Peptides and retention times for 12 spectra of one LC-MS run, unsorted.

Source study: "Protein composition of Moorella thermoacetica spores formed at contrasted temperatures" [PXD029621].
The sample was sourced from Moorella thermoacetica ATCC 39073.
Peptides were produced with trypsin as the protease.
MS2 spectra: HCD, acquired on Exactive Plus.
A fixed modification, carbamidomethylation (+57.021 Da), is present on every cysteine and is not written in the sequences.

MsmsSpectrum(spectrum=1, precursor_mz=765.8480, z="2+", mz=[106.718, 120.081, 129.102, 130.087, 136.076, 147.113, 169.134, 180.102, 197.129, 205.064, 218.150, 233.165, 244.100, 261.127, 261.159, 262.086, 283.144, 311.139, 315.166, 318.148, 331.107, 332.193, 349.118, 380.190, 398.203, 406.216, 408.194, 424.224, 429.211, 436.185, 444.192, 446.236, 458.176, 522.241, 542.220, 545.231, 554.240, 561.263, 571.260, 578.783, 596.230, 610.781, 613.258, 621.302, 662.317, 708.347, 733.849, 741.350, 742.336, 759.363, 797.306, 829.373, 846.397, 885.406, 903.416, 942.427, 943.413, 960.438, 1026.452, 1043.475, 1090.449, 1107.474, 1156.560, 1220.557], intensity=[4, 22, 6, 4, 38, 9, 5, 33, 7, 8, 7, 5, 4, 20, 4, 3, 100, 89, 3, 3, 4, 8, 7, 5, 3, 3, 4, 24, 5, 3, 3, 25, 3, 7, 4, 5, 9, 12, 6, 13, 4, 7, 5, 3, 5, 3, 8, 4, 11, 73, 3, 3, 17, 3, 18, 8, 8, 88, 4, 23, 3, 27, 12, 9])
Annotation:
147.11	y1 +K
218.15	y2 +A
332.19	y3 +N
446.24	y4 +N
561.26	y5 +D
662.32	y6 +T
759.36	y7 +P
380.19	y7++
846.40	y8 +S
903.42	y9 +G
960.44	y10 +G
1107.47	y11 +M[Oxidation]
554.24	y11++
1220.56	y12 +L
610.78	y12++
311.14	b2 +YF
424.22	b3 +L
571.26	b4 +M[Oxidation]
129.10	y1-H2O
130.09	y1-NH3
315.17	y3-NH3
429.21	y4-NH3
741.35	y7-H2O
742.34	y7-NH3
829.37	y8-NH3
885.41	y9-H2O
942.43	y10-H2O
943.41	y10-NH3
1043.48	y11-CH4SO
1090.45	y11-NH3
522.24	y11-CH4SO++
545.23	y11-H2O++
1156.56	y12-CH4SO
578.78	y12-CH4SO++
406.22	b3-H2O
621.30	b6-CH4SO
283.14	a2
733.85	precursor-CH4SO++
205.06	int M[Oxidation]G
233.17	int FL-CO
261.13	int LM[Oxidation]
261.16	int FL
262.09	int M[Oxidation]GG
318.15	int LM[Oxidation]G
349.12	int M[Oxidation]GGS
408.19	int FLM[Oxidation]
542.22	int PTDNN
613.26	int PTDNNA
120.08	immonium F
136.08	immonium Y
Peptide: YFLM[Oxidation]GGSPTDNNAK [0.99]
tR = 37.7 min

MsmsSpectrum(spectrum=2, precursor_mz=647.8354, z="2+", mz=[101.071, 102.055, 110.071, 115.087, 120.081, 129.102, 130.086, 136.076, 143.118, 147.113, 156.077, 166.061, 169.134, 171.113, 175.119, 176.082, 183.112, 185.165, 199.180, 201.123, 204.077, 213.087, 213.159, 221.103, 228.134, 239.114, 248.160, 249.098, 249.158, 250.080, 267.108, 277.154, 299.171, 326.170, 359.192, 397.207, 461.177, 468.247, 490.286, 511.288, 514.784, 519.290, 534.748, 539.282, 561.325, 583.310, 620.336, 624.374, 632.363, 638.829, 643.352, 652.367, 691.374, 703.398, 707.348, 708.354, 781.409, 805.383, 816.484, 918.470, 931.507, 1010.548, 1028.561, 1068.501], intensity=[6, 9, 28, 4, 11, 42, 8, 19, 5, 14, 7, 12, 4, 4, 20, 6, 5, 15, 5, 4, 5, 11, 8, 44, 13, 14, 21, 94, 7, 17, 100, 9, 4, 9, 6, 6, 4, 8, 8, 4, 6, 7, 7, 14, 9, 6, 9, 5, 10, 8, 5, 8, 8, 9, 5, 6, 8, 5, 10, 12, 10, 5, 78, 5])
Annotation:
147.11	y1 +K
248.16	y2 +T
490.29	y4 +LE
561.33	y5 +A
632.36	y6 +A
703.40	y7 +A
816.48	y8 +L
931.51	y9 +D
1028.56	y10 +P
514.78	y10++
583.31	y11++ +H
267.11	b2 +EH
805.38	b8
918.47	b9 +L
129.10	y1-H2O
130.09	y1-NH3
359.19	y3-H2O
1010.55	y10-H2O
249.10	b2-H2O
461.18	b4-H2O
102.06	a1
239.11	a2
638.83	precursor-H2O++
213.09	int PD
326.17	int PDL
397.21	int PDLA
468.25	int PDLAA
539.28	int PDLAAA
110.07	immonium H
Peptide: EHPDLAAALETK [0.99]
tR = 40.3 min

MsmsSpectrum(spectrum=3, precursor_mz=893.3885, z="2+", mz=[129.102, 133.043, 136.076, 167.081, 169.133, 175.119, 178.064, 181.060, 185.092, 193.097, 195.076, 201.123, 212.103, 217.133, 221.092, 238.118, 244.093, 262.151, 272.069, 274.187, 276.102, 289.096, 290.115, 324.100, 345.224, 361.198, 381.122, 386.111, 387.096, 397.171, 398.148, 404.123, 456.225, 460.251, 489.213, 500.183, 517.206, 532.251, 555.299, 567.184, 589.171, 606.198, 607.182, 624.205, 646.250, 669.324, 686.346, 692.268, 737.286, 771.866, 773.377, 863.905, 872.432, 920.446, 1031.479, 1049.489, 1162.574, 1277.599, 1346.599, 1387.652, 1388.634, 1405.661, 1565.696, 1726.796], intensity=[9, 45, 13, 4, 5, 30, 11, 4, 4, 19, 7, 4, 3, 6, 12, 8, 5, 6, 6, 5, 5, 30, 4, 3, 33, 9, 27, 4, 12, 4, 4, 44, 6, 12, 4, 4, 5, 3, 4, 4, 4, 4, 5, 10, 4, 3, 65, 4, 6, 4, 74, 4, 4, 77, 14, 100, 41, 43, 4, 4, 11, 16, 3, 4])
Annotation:
175.12	y1 +R
274.19	y2 +V
345.22	y3 +A
460.25	y4 +D
686.35	y6 +PE
773.38	y7 +S
920.45	y8 +F
1049.49	y9 +E
1162.57	y10 +I
1277.60	y11 +D
1405.66	y12 +Q
1565.70	y13 +C
221.09	b2 +GY
381.12	b3 +C
624.21	b5 +QD
737.29	b6 +I
669.32	y6-NH3
1031.48	y9-H2O
1387.65	y12-H2O
1388.63	y12-NH3
606.20	b5-H2O
607.18	b5-NH3
193.10	a2
167.08	int SP-H2O
185.09	int SP
244.09	int QD
289.10	int CQ
324.10	int YC
404.12	int CQD
517.21	int CQDI
567.18	int YCQD
133.04	immonium C(cam)
136.08	immonium Y
Peptide: GYCQDIEFSPEDAVR [0.99]
tR = 52.4 min

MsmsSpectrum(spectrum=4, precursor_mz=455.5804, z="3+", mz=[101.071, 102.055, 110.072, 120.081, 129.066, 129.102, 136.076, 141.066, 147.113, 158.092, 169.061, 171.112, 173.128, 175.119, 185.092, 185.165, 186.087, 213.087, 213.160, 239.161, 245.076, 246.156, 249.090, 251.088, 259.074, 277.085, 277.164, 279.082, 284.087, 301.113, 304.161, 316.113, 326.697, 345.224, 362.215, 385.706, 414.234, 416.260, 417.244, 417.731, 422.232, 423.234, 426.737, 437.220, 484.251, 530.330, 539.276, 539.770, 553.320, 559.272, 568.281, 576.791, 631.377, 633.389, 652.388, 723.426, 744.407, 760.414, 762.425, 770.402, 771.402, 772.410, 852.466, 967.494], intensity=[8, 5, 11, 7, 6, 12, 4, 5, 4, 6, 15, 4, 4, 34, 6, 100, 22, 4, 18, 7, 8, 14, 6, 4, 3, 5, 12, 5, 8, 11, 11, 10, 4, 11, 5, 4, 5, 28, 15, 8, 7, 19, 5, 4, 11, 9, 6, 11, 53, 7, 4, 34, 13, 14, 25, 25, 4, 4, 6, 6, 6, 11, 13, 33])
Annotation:
175.12	y1 +R
246.16	y2 +A
345.22	y3 +V
416.26	y4 +A
553.32	y5 +H
277.16	y5++
652.39	y6 +V
326.70	y6++
723.43	y7 +A
362.22	y7++
852.47	y8 +E
426.74	y8++
967.49	y9 +D
484.25	y9++
576.79	y11++ +GQ
213.16	b2 +VI
158.09	y1-NH3
417.73	y8-H2O++
539.28	y10-H2O++
539.77	y10-NH3++
568.28	y11-NH3++
185.17	a2
171.11	int IG
186.09	int GQ
245.08	int DE
301.11	int GQD
316.11	int DEA
101.07	immonium Q
102.06	immonium E
110.07	immonium H
Peptide: VIGQDEAVHAVAR [0.99]
Probable co-eluting peptide: M[Oxidation]ETLLER (2+), giving b2 277.09, y2 304.16, y3 417.24, y4 530.33, y5 631.38, y6 760.41
tR = 29.0 min

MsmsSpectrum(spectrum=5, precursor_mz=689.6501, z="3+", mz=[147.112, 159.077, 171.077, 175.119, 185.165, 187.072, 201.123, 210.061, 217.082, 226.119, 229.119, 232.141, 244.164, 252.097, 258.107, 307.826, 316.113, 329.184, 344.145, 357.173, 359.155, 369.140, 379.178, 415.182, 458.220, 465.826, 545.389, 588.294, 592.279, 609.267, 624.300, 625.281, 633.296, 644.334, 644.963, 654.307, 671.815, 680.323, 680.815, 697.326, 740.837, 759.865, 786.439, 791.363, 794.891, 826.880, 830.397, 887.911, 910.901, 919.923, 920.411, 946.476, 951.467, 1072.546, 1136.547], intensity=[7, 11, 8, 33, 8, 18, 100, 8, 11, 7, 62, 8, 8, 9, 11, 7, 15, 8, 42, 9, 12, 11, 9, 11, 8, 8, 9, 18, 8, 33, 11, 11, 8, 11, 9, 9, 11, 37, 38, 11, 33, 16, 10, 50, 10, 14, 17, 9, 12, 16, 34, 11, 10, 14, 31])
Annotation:
175.12	y1 +R
232.14	y2 +G
379.18	y3 +M[Oxidation]
609.27	y5 +TE
1136.55	y11
697.33	y13++ +EQ
740.84	y14++ +S
791.36	y15++ +T
826.88	y16++ +A
919.92	y18++ +DA
229.12	b2 +VE
344.15	b3 +D
415.18	b4 +A
644.33	y6-CH4SO
1072.55	y11-CH4SO
887.91	y18-CH4SO++
910.90	y18-H2O++
201.12	a2
159.08	int DA-CO
187.07	int DA
217.08	int SE
258.11	int EQ
316.11	int EDA
359.16	int DAAT
Peptide: VEDAATSEQGEGGKVTEM[Oxidation]GR [0.99]
tR = 18.6 min

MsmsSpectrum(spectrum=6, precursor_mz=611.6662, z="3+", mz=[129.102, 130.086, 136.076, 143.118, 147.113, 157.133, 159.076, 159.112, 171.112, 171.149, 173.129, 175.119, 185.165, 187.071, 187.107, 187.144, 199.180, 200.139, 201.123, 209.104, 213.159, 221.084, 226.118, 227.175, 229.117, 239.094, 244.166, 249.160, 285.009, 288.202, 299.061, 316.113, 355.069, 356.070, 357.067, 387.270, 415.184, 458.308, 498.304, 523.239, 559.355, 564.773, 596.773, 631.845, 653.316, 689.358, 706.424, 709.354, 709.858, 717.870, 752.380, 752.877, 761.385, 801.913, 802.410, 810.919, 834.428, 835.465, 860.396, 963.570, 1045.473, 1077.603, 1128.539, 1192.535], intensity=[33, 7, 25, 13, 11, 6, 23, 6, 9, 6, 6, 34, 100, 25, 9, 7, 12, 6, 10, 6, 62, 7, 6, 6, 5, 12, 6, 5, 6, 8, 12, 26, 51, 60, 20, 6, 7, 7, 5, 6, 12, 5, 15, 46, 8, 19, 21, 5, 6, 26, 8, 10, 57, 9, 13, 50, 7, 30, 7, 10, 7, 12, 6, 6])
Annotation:
175.12	y1 +R
288.20	y2 +I
387.27	y3 +V
458.31	y4 +A
559.36	y5 +T
706.42	y6 +F
835.47	y7 +E
963.57	y8 +K
1077.60	y9 +N
631.85	y11++ +GQ
689.36	y12++ +D
717.87	y13++ +G
761.39	y14++ +S
810.92	y15++ +V
213.16	b2 +LV
709.35	y13-NH3++
752.38	y14-H2O++
752.88	y14-NH3++
801.91	y15-H2O++
802.41	y15-NH3++
185.17	a2
143.12	int AV-CO
159.11	int VS-CO
171.11	int AV
187.11	int VS
709.86	y13-NH3++ isotope
Peptide: LVVSGDGQNKEFTAVIR [0.99]
tR = 46.7 min

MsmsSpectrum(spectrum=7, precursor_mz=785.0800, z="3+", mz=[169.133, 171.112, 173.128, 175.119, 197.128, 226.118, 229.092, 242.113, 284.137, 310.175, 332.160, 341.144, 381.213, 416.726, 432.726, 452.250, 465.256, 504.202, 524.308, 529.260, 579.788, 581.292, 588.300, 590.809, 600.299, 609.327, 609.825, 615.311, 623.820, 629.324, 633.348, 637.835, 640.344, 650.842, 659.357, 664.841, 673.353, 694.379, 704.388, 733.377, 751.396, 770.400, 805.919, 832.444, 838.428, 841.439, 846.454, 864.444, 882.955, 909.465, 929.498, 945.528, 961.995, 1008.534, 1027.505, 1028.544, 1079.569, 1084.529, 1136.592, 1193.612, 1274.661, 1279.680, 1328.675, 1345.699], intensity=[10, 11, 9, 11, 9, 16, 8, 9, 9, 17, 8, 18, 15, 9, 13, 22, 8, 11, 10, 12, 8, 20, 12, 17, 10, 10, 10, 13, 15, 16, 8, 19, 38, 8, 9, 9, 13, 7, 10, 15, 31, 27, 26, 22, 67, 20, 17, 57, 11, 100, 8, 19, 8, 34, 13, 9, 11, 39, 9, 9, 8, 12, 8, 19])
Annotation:
310.18	y2 +YK
381.21	y3 +A
452.25	y4 +A
581.29	y5 +E
694.38	y6 +I
751.40	y7 +G
838.43	y8 +S
909.47	y9 +A
1008.53	y10 +V
1079.57	y11 +A
1136.59	y12 +G
1193.61	y13 +G
197.13	b2 +VP
633.35	b5 +WIH
704.39	b6 +A
832.44	b7 +Q
416.73	b7++
945.53	b8 +I
609.33	b11++ +TNG
1274.66	b12 +G
637.84	b12++
1345.70	b13 +A
673.35	b13++
588.30	y13-H2O++
629.32	b12-NH3++
1328.68	b13-NH3
664.84	b13-NH3++
169.13	a2
171.11	int AV
229.09	int NGG
284.14	int PW
733.38	int PWIHAQ
609.83	b11++ isotope
Peptide: VPWIHAQITNGGAVASGIEAAYK [0.99]
tR = 60.8 min

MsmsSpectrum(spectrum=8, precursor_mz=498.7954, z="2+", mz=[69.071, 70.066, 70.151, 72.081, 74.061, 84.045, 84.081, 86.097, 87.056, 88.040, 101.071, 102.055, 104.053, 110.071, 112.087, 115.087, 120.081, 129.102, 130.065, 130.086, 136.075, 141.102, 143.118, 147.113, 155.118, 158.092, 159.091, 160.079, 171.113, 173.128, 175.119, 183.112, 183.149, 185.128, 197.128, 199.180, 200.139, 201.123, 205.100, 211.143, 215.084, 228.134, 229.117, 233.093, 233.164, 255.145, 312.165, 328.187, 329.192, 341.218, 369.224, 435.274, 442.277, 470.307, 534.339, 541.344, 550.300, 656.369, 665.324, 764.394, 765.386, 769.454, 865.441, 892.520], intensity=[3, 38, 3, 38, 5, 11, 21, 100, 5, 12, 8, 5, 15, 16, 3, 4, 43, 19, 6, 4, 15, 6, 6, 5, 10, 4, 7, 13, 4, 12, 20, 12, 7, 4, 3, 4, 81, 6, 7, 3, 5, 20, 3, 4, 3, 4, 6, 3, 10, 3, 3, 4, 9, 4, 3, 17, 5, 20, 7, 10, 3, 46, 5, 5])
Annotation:
175.12	y1 +R
329.19	y3 +GP
442.28	y4 +L
541.34	y5 +V
656.37	y6 +D
769.45	y7 +L
228.13	b2 +NI
341.22	b3 +L
158.09	y1-NH3
255.15	y2-NH3
312.17	y3-NH3
87.06	a1
200.14	a2
143.12	int LG-CO
171.11	int LG
201.12	int LD-CO
229.12	int LD
328.19	int LDV
70.07	immonium P
72.08	immonium V
86.10	immonium L/I
88.04	immonium D
112.09	immonium R-NH3
Peptide: NILDVLGPR [0.99]
tR = 60.4 min

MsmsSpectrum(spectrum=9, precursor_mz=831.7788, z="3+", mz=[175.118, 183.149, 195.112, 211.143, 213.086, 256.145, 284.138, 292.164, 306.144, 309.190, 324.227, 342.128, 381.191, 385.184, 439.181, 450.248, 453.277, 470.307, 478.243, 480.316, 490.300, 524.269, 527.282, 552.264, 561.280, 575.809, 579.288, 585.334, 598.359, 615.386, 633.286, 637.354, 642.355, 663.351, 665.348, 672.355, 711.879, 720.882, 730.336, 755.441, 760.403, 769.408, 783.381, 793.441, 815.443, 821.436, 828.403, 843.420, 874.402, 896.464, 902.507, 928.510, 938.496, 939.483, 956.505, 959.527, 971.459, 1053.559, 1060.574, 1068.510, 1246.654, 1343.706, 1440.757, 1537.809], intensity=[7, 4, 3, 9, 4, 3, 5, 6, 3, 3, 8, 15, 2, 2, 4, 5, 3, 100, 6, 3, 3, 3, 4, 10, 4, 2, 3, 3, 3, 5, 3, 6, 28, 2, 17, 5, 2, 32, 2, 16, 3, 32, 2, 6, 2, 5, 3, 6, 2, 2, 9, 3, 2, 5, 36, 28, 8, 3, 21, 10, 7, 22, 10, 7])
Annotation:
175.12	y1 +R
470.31	y4 +PVV
585.33	y5 +D
642.36	y6 +G
755.44	y7 +I
902.51	y8 +F
959.53	y9 +G
1060.57	y10 +T
1246.65	y11 +W
1343.71	y12 +P
672.36	y12++
1440.76	y13 +P
720.88	y13++
1537.81	y14 +P
769.41	y14++
292.16	b2 +YK
195.11	b3++ +P
633.29	b5 +DE
730.34	b6 +P
843.42	b7 +L
956.51	b8 +L
1053.56	b9 +P
527.28	b9++
575.81	b10++ +P
453.28	y4-NH3
663.35	y12-H2O++
711.88	y13-H2O++
760.40	y14-H2O++
938.50	b8-H2O
939.48	b8-NH3
928.51	a8
183.15	int PL-CO
211.14	int PL
213.09	int PD
256.15	int PW-CO
284.14	int PW
306.14	int TGF
324.23	int PLL
342.13	int PDE
381.19	int PPW
385.18	int PWT
439.18	int PDEP
478.24	int PPPW
552.26	int PDEPL
579.29	int PPPWT
615.39	int PLLPPP
665.35	int PDEPLL
Peptide: YKPDEPLLPPPWTGFIGDPVVR [0.99]
tR = 78.4 min

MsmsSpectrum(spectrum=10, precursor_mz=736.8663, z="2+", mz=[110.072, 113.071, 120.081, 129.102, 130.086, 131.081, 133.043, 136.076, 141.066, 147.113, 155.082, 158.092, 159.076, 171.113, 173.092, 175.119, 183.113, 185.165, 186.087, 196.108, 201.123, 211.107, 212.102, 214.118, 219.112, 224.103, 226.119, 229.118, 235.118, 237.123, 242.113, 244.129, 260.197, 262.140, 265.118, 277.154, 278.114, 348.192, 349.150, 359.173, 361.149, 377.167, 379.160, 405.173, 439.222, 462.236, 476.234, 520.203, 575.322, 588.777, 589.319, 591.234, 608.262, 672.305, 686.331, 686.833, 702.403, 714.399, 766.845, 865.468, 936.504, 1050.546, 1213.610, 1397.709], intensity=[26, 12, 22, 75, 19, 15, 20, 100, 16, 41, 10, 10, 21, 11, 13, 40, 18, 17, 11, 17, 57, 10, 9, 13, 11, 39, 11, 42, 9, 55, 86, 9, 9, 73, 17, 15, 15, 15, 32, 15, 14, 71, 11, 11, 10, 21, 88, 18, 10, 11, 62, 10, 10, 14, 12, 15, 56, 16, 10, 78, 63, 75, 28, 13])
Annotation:
147.11	y1 +K
262.14	y2 +D
377.17	y3 +D
476.23	y4 +V
589.32	y5 +I
702.40	y6 +L
865.47	y7 +Y
936.50	y8 +A
1050.55	y9 +N
1213.61	y10 +Y
159.08	b2 +GT
608.26	b6
129.10	y1-H2O
130.09	y1-NH3
244.13	y2-H2O
141.07	b2-H2O
242.11	b3-H2O
405.17	b4-H2O
520.20	b5-NH3
131.08	a2
158.09	int NA-CO
186.09	int NA
237.12	int TY-CO
265.12	int TY
277.15	int YL
278.11	int YN
348.19	int AYL
349.15	int YNA
361.15	int TYN-H2O
379.16	int TYN
462.24	int NAYL
136.08	immonium Y
Peptide: GTTYNAYLIVDDK [0.99]
tR = 51.0 min

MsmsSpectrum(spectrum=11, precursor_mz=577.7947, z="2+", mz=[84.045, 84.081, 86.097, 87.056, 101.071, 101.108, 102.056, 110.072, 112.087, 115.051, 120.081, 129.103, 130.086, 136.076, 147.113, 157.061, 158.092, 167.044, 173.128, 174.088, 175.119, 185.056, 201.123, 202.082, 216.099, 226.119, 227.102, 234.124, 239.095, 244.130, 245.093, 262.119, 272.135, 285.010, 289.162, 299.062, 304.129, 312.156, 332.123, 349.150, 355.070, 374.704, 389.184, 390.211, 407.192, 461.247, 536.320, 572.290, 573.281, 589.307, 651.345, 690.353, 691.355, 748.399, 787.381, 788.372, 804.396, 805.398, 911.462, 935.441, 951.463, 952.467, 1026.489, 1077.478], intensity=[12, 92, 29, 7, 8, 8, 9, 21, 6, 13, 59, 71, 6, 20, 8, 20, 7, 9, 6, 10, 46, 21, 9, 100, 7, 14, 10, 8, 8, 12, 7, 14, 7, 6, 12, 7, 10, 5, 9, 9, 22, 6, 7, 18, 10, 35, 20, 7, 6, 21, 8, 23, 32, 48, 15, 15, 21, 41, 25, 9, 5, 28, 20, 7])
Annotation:
175.12	y1 +R
536.32	y4 +VVY
651.35	y5 +D
748.40	y6 +P
374.70	y6++
911.46	y7 +Y
1026.49	y8 +D
244.13	b2 +KD
407.19	b3 +Y
158.09	y1-NH3
226.12	b2-H2O
227.10	b2-NH3
389.18	b3-H2O
101.11	a1
312.16	int PDV
84.08	immonium K-NH3
112.09	immonium R-NH3
136.08	immonium Y
Peptide: KDYPDVVYR [0.99]
tR = 30.3 min

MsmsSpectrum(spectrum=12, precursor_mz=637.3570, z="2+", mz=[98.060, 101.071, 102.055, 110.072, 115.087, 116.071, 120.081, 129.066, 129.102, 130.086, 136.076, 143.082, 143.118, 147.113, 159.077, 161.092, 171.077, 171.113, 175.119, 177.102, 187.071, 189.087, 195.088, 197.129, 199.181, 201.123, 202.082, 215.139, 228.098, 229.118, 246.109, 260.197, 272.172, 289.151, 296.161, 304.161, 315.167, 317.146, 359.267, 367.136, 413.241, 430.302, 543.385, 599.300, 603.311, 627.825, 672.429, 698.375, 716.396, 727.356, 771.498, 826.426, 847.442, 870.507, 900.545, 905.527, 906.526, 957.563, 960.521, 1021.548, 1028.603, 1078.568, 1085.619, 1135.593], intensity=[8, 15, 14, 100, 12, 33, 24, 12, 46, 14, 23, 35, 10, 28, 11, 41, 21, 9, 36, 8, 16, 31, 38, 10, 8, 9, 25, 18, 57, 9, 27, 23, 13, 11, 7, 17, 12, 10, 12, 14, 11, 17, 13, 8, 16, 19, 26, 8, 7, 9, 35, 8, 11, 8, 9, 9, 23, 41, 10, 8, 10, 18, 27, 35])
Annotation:
147.11	y1 +K
260.20	y2 +I
359.27	y3 +V
430.30	y4 +A
543.39	y5 +I
672.43	y6 +E
771.50	y7 +V
900.55	y8 +E
957.56	y9 +G
1028.60	y10 +A
1085.62	y11 +G
189.09	b2 +ST
246.11	b3 +G
317.15	b4 +A
129.10	y1-H2O
130.09	y1-NH3
171.08	b2-H2O
228.10	b3-H2O
161.09	a2
289.15	a4
413.24	int VEIA
102.06	immonium E
Peptide: STGAGEVEIAVIK [0.90]
tR = 45.8 min